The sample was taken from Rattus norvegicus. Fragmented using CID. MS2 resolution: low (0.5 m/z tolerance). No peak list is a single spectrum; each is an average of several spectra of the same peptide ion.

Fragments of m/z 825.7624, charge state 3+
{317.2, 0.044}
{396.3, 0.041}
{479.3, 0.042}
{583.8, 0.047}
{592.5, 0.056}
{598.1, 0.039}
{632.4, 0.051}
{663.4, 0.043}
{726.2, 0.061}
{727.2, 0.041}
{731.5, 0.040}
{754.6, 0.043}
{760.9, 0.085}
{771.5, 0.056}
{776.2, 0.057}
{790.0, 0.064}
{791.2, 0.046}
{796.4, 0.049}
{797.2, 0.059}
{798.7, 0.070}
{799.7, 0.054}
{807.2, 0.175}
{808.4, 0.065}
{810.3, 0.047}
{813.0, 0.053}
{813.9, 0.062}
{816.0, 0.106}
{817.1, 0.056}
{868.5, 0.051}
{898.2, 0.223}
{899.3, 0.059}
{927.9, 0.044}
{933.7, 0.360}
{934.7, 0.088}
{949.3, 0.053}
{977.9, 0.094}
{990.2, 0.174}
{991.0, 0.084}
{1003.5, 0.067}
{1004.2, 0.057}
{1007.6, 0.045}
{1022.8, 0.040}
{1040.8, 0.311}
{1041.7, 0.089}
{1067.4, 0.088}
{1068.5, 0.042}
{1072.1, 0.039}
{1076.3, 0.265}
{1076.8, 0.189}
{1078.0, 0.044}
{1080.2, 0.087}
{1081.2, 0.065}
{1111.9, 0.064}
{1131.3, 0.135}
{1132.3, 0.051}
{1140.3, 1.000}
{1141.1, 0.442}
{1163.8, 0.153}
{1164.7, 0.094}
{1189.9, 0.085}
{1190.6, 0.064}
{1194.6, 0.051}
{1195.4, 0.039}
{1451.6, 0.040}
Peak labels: 317.2 -> y3+ +LGK, 868.5 -> y8+, 1067.4 -> y10+ +AQ, 583.8 -> y11++ +V, 1451.6 -> y14+ +GID, 776.2 -> y15++ +V, 898.2 -> y17++ +DE, 933.7 -> y18++ +A, 990.2 -> y19++ +L, 1040.8 -> y20++ +T, 1076.3 -> y21++ +A, 1140.3 -> y23++ +GA, 1189.9 -> y24++ +V, 396.3 -> b5+, 796.4 -> b9+, 1194.6 -> b13+, 1022.8 -> b21++, 1080.2 -> b22++ +D, 1131.3 -> y23-H2O++, 479.3 -> b6-H2O+, 663.4 -> b8-H2O+, 1068.5 -> y10+ isotope, 1195.4 -> b13+ isotope
Proposed peptide: PVGAATLADEVGIDVAQHVAEDLGK, probability 99%
Mods: none
Molecular formula: C107H175N29O38
Calculated monoisotopic mass: 2474.2653 Da
Matched intensity: 51%
Bond coverage: 16 of 24
Organism: Rattus norvegicus